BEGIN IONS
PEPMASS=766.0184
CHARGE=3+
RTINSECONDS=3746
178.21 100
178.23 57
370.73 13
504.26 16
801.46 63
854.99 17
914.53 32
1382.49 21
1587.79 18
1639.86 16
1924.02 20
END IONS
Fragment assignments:
- 801.46: y6
- 914.53: y7
- 1382.49: b11
Peptide: LKDEDDEDDC(cam)FILEK(gg)AAR
Probability: 60%
Could also be: something unlisted - 40%
Observed mass: 2295.033 Da

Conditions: Sampled organism(s): Homo sapiens. Experimental condition: strain: HEK293T; material: cells; extract: K-ε-GG ubiquitin remnant peptide enrichment. The sample was digested using trypsin. Mass spectrometer Orbitrap Fusion Lumos, fragmentation HCD.